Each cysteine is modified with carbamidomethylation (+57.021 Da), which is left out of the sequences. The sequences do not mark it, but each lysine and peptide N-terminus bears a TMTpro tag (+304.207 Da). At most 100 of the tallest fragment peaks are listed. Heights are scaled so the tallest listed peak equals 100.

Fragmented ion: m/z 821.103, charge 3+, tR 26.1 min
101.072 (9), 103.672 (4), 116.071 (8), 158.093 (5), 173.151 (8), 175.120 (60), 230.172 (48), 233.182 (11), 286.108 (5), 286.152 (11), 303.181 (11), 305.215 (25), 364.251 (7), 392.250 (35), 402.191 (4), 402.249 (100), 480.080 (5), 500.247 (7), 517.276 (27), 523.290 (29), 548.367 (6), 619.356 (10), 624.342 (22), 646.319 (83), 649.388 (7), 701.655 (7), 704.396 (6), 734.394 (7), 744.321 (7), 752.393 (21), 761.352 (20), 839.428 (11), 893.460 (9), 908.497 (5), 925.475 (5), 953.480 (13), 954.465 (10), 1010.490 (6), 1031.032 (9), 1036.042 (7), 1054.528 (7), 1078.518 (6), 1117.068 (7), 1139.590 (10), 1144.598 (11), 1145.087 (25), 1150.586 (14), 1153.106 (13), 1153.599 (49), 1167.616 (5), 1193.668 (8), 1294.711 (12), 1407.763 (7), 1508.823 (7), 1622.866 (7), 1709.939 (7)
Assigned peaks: 402.249 y3; 646.319 y5; 175.120 y1; 392.250 b1; 523.290 b2; 517.276 y4; 305.215 tag ion; 624.342 b3; 752.393 b4; 761.352 y6; 1150.586 b8-NH3; 953.480 b6; 1294.711 y8; 303.181 y2; 286.152 y2-NH3; 839.428 b5; 101.072 Imm-Q; 1193.668 y7; 1407.763 y9; 744.321 y6-NH3; 1054.528 b7; 734.394 b4-H2O; 500.247 y4-NH3; 364.251 a1; 1622.866 y11; 649.388 internal-TKD; 1709.939 y12; 1508.823 y10; 704.396 y9^2+; 925.475 a6; 1167.616 b8; 158.093 y1-NH3; 908.497 b11^2+
Suggested sequence: SMTQSNTLTKDEDVQR
Certainty: 0.99
Mods: only the fixed ones
Theoretical neutral mass: 2460.2775 Da
Matched intensity: 69%
Bonds covered: 15 of 15
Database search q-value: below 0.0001
Taxon: Mus musculus

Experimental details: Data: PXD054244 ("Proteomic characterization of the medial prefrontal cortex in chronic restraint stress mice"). Source organism: Mus musculus. The sample: material: medial prefrontal cortex. Digest: trypsin. Source instrument: Orbitrap Fusion Lumos.